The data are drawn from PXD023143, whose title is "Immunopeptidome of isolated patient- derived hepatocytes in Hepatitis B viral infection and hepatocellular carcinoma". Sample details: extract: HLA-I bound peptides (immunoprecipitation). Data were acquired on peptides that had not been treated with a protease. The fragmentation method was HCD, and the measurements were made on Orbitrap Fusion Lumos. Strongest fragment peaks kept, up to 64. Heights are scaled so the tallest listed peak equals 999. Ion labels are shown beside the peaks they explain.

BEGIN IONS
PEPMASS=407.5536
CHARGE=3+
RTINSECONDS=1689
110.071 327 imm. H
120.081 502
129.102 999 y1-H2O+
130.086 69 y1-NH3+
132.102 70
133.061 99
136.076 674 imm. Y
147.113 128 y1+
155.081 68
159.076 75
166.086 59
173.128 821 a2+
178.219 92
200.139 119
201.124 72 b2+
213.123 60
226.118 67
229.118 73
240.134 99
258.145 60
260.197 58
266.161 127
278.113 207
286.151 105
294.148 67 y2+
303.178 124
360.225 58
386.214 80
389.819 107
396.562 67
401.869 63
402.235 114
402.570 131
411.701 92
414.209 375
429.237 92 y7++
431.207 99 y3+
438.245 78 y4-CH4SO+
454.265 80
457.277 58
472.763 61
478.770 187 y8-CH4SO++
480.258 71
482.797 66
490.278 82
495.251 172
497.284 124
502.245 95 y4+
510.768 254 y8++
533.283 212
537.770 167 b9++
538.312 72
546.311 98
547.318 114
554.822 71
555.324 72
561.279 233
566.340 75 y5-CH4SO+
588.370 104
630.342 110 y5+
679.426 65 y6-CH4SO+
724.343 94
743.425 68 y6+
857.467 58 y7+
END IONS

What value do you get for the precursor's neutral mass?
Neutral mass: 1219.639 Da; formula: (m/z − 1.00728) × 3.

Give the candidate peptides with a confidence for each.
TVYNLKAHM(ox)K
Reliability: confident, 99%

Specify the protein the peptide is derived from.
Zinc finger X-linked protein ZXDA (ZXDA, P98168), residues 343 to 352 (not unique: other genes encoding it, 2).

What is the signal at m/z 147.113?
Peak at m/z 147.113, assigned y1+: the last residue (K), charge 1+.